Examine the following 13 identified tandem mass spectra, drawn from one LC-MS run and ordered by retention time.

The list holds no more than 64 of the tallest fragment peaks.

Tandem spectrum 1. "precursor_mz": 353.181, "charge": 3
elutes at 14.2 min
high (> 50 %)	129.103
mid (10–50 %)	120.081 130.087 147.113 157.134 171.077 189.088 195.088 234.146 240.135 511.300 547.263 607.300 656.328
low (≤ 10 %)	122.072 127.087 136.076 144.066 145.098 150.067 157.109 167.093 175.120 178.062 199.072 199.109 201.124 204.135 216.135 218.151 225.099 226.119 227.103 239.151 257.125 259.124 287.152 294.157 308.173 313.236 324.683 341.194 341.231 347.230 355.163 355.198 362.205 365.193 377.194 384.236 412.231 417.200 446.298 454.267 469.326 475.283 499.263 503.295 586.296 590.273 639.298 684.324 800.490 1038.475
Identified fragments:
y1-H2O: 129.103
a2: 157.134
y1: 147.113
y1-NH3: 130.087
y5: 586.296
y3: 362.205
y4: 499.263
Ranking: {"ALDTASHTNK": "highly likely, 90%"}
Backbone bonds with an ion: 4 of 9; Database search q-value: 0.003

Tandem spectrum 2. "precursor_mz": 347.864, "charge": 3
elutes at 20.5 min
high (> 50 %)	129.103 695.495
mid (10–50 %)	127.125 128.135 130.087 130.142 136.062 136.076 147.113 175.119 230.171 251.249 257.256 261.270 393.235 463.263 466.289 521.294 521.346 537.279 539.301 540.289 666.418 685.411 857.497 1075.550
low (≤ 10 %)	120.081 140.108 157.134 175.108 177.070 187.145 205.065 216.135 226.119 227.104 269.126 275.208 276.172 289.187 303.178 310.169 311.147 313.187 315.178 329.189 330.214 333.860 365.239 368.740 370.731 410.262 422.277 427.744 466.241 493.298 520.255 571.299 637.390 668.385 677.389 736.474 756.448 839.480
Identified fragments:
y1-H2O: 129.103
y1-NH3: 130.087
y1: 147.113
prec²⁺: 521.294
y4: 521.346
y7: 839.480
a2: 175.108
y3: 422.277
y6: 736.474
immonium F: 120.081
y2: 275.208
y6²⁺: 368.740
Ranking: {"TTCSKVFKK": "highly likely, 90%"}
Backbone bonds with an ion: 6 of 8; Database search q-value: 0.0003

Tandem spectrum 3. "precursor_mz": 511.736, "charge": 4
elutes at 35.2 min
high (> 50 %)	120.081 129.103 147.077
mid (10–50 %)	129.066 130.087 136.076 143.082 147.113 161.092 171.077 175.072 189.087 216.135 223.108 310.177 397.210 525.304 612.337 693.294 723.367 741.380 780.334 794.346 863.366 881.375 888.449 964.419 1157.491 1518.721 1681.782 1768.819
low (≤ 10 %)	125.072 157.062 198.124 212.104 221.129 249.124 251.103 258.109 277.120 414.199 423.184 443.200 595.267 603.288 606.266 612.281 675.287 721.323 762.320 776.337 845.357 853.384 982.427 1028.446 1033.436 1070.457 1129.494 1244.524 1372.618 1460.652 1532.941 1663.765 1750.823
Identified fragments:
immonium F: 120.081
y1-H2O: 129.103
a2: 147.077
y5: 612.337
y6: 741.380
y15: 1768.819
immonium Y: 136.076
y3: 397.210
y7: 888.449
y14: 1681.782
int ST-CO: 161.092
int SY-CO: 223.108
y1: 147.113
b2: 175.072
int SK: 216.135
y13: 1518.721
y1-NH3: 130.087
int ST: 189.087
int ST-H2O: 171.077
y6-H2O: 723.367
y2: 310.177
y4: 525.304
int SY: 251.103
y15-H2O: 1750.823
b8: 853.384
int TF: 249.124
b3-H2O: 258.109
int TF-CO: 221.129
y14-H2O: 1663.765
int SK-H2O: 198.124
int NRGD: 443.200
int FE: 277.120
b2-H2O: 157.062
Ranking: {"SSTSYNRGDSTFESKSYK": "almost certain, 99%"}
Backbone bonds with an ion: 12 of 17; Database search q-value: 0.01

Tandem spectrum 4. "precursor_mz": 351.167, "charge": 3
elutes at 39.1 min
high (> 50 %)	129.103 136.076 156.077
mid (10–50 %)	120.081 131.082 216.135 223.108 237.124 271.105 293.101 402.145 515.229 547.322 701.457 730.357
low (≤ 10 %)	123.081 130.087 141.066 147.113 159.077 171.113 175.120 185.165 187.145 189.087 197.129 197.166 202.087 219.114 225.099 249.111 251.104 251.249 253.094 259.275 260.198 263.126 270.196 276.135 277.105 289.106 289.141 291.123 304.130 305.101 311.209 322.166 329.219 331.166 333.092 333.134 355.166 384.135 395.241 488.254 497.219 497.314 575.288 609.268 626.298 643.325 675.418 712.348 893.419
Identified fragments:
immonium Y: 136.076
y1: 156.077
y3: 402.145
y4: 515.229
y2: 271.105
y6: 730.357
a2: 131.082
int SK: 216.135
int YS-CO: 223.108
y2-H2O: 253.094
b2: 159.077
y5: 643.325
y5-NH3: 626.298
y3-H2O: 384.135
y7: 893.419
y5²⁺: 322.166
b2-H2O: 141.066
y6-H2O: 712.348
y4-H2O: 497.219
int SKI: 329.219
int YS: 251.104
int KIMD: 488.254
int SKI-H2O: 311.209
y4-H2O²⁺: 249.111
b3-H2O: 304.130
Ranking: {"GTYSKIMDH": "almost certain, 99%"}
Backbone bonds with an ion: 7 of 8; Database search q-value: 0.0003

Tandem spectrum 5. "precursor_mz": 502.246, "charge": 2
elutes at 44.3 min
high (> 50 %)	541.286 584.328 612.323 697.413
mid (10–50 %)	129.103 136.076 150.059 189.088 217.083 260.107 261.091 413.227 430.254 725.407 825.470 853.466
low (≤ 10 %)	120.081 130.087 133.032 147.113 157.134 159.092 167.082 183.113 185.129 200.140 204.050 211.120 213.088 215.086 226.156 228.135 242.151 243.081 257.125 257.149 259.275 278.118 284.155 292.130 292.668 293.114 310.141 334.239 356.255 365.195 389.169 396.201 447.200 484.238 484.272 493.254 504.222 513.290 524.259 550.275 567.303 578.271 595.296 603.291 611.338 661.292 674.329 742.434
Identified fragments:
immonium Y: 136.076
b2: 217.083
a2: 189.088
y4: 504.222
y6: 674.329
y2-NH3: 293.114
y5: 603.291
y3: 447.200
y2: 310.141
y2-H2O: 292.130
Ranking: {"SEIAVGHQY": "highly likely, 90%"}
Backbone bonds with an ion: 6 of 8; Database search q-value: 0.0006

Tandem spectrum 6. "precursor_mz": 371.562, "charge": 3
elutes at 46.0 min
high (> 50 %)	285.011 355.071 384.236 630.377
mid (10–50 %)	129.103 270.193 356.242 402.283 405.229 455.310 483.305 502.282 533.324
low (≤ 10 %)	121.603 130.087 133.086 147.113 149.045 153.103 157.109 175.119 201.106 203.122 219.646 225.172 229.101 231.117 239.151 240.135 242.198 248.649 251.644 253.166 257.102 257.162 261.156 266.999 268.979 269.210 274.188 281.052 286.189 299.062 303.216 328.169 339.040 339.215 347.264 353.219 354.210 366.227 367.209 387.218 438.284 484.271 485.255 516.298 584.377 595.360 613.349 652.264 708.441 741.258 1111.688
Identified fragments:
b3: 384.236
y5: 630.377
a4: 455.310
y4: 533.324
b4: 483.305
a3: 356.242
y3: 402.283
b2: 270.193
y1-H2O: 129.103
y5-NH3: 613.349
int PM: 229.101
int PM-CO: 201.106
a2: 242.198
b3-NH3: 367.209
y4-NH3: 516.298
y2-NH3: 286.189
y1: 147.113
y1-NH3: 130.087
int PMVR: 484.271
y2: 303.216
int VPM: 328.169
int MVR: 387.218
int MV-CO: 203.122
b3-H2O: 366.227
b2-NH3: 253.166
int MV: 231.117
Ranking: {"RINVPMVRK": "almost certain, 99%"}
Backbone bonds with an ion: 7 of 8; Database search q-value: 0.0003

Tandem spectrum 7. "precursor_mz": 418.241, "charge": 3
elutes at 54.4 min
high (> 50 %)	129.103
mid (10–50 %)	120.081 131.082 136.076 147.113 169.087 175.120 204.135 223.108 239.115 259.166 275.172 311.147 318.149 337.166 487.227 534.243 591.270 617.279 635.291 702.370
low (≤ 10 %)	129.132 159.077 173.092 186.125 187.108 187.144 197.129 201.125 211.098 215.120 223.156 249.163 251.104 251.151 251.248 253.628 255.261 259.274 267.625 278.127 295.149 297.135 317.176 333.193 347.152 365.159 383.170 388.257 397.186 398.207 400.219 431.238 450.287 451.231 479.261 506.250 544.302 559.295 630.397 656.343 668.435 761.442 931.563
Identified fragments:
y1-H2O: 129.103
immonium Y: 136.076
y1: 147.113
y2: 204.135
y3: 275.172
y7: 761.442
y6: 630.397
y2-NH3: 187.108
y4: 388.257
y2-H2O: 186.125
Ranking: {"KSYLMNKLAGK": "highly likely, 90%"}
Backbone bonds with an ion: 6 of 10; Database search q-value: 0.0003

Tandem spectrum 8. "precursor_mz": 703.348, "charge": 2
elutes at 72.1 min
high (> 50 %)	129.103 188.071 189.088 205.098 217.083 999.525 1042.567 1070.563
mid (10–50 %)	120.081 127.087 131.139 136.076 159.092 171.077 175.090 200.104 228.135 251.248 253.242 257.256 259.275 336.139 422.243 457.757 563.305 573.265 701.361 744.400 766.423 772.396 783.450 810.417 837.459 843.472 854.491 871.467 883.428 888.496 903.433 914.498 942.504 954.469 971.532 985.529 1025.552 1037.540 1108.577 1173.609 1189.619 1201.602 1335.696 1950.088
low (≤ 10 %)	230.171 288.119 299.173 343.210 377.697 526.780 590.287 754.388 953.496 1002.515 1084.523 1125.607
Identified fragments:
a10: 1042.567
y1: 205.098
b9: 999.525
b2: 217.083
b10: 1070.563
a2: 189.088
a8: 843.472
a11: 1173.609
b8: 871.467
immonium W: 159.092
b7: 772.396
a9: 971.532
b11: 1201.602
y2: 336.139
b6: 701.361
a7: 744.400
b5: 573.265
y10: 1189.619
b10-H2O²⁺: 526.780
b7-H2O: 754.388
int AVQ: 299.173
b3: 288.119
b7-H2O²⁺: 377.697
Ranking: {"SEAERKAVQAMW": "almost certain, 99%"}
Backbone bonds with an ion: 9 of 11; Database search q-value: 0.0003

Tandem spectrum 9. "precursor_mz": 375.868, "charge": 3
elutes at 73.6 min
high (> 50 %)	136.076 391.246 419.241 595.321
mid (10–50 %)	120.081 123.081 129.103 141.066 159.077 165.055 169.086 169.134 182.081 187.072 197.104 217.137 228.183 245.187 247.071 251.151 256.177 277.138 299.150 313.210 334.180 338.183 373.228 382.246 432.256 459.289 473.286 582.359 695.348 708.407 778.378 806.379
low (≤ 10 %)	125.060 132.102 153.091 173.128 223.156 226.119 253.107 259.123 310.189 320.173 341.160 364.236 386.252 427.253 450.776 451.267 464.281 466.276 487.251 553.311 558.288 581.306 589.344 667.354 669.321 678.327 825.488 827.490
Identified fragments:
a2: 159.077
y3: 382.246
b2: 187.072
y5: 582.359
y2: 245.187
y1: 132.102
y3-H2O: 364.236
y7: 825.488
Ranking: {"GENDKSLHLL": "highly likely, 90%"}
Backbone bonds with an ion: 6 of 9; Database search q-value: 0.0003
Probably co-isolated: RVYIGRLSY, charge 3, m/z 376.22; its peaks: y1 182.081, b2 256.177, b3 419.241, b5 589.344, y5 595.321, y6 708.407

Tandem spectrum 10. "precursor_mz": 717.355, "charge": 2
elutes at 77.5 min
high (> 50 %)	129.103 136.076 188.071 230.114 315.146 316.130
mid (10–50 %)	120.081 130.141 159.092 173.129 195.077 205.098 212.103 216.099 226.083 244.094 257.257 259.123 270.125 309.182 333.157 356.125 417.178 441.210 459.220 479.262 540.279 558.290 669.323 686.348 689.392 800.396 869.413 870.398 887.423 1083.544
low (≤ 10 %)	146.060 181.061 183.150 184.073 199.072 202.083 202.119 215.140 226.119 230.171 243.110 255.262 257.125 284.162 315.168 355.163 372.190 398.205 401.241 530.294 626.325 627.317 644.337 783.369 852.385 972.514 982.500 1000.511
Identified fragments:
y2-H2O: 315.146
y2-NH3: 316.130
b8: 887.423
b8-H2O: 869.413
immonium W: 159.092
y1: 205.098
b6: 686.348
b7: 800.396
b5-H2O: 540.279
b8-NH3: 870.398
b4: 459.220
b2: 244.094
a2: 216.099
y3-NH3: 417.178
b4-H2O: 441.210
b5: 558.290
y2: 333.157
b2-H2O: 226.083
b6-NH3: 669.323
b10-H2O: 1083.544
b9: 1000.511
b3: 372.190
int SVQ: 315.168
b7-NH3: 783.369
a9: 972.514
b3-NH3: 355.163
a5: 530.294
b9-H2O: 982.500
Ranking: {"NEKSVQNSITQW": "almost certain, 99%"}
Backbone bonds with an ion: 10 of 11; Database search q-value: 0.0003

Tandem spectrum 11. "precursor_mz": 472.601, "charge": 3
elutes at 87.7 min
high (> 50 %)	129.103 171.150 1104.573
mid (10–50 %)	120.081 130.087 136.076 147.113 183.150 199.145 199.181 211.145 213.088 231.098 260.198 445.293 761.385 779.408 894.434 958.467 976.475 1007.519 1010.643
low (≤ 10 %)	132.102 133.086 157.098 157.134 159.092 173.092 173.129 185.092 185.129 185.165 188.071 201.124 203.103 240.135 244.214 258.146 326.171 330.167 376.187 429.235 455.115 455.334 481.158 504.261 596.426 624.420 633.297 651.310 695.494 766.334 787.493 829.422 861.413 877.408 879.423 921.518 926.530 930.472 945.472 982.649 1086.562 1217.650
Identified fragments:
y9: 1104.573
y1-H2O: 129.103
a2: 171.150
y8: 1007.519
y7: 894.434
y6: 779.408
int LP-CO: 183.150
b2: 199.145
immonium F: 120.081
y1: 147.113
int LP: 211.145
y1-NH3: 130.087
int PLD: 326.171
y8²⁺: 504.261
y2-H2O: 258.146
y10: 1217.650
y9-H2O: 1086.562
y7-NH3: 877.408
Ranking: {"VVLPLDERAFEK": "almost certain, 99%"}
Backbone bonds with an ion: 6 of 11; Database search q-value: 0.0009

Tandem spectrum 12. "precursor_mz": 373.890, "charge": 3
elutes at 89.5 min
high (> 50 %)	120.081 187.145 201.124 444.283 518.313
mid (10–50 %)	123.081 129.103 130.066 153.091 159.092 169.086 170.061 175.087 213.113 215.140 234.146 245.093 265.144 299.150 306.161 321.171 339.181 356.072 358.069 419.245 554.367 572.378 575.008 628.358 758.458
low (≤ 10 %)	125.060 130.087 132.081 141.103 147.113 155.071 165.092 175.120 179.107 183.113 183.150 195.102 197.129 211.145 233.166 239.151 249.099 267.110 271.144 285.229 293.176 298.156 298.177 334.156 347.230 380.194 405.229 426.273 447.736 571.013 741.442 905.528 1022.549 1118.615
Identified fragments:
immonium F: 120.081
a2: 187.145
y4: 444.283
y1-H2O: 129.103
y5: 572.378
y2: 234.146
immonium W: 159.092
y6: 758.458
b2: 215.140
y5-H2O: 554.367
y4-H2O: 426.273
y1: 147.113
y1-NH3: 130.087
y7: 905.528
y3: 347.230
int PLS: 298.177
b2-H2O: 197.129
Ranking: {"TLFWKPLSK": "almost certain, 99%"}
Backbone bonds with an ion: 7 of 8; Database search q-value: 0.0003

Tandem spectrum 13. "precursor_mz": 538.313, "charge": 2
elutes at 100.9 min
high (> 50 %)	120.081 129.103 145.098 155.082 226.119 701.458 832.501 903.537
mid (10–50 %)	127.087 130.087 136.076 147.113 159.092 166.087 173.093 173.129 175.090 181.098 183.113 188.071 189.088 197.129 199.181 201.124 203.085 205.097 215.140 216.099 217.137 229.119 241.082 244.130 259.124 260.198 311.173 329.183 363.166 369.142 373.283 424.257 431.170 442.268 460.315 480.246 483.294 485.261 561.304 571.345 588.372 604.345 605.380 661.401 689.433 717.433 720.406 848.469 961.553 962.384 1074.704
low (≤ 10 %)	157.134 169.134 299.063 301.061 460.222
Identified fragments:
y1-H2O: 129.103
y6: 701.458
a2: 145.098
b2-H2O: 155.082
y7: 832.501
b3-H2O: 226.119
y8: 903.537
b2: 173.093
y4: 460.315
y5: 588.372
y1: 147.113
int LQS: 329.183
y5-NH3: 571.345
y2: 260.198
int LQS-H2O: 311.173
y3: 373.283
y1-NH3: 130.087
int LQSL: 442.268
b3: 244.130
int MLQS: 460.222
Ranking: {"ATAMLQSLLK": "almost certain, 99%"}
Backbone bonds with an ion: 8 of 9; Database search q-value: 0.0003

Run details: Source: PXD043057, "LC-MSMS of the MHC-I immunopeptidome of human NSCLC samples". The sample was obtained from Homo sapiens. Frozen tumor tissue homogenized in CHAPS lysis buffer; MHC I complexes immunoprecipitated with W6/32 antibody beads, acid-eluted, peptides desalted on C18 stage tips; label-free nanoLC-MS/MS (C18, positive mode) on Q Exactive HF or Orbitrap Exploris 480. The sample: material: lung tumor tissue; clinical group: non-small cell lung carcinoma; extract: MHC class I immunoprecipitation (W6/32), eluted peptides. Keep in mind that nobody digested this sample with a protease before measuring it.